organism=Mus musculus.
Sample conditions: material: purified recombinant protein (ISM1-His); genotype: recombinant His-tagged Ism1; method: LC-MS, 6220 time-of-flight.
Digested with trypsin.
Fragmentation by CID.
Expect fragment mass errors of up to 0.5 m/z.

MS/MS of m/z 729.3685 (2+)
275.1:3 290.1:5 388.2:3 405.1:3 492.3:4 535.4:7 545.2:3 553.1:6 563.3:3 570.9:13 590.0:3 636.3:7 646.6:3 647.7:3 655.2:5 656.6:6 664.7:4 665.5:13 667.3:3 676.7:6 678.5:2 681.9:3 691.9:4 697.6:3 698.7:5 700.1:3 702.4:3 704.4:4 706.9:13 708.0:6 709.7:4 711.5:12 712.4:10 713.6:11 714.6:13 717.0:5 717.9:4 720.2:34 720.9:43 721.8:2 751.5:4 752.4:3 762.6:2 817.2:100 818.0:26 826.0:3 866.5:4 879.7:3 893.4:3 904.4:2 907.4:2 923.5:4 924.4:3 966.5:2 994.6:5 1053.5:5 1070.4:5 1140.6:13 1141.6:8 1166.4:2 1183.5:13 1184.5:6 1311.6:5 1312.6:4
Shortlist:
  WMSC[+71.0371]KSEFLKK: 0.90
From protein: Isthmin-1 (Ism1, A2ATD1)
Protein positions: 290-300
Ions assigned:
275.1 → y2
290.1 → a2
388.2 → y3
405.1 → b3
535.4 → y4
570.9 → y9^2+
636.3 → y10^2+
720.2 → parent-18^2+
751.5 → y6
1070.4 → b8
1140.6 → y9
1141.6 → y9 isotope
1166.4 → b9-17
1183.5 → b9
1184.5 → b9 isotope
1311.6 → b10
1312.6 → b10 isotope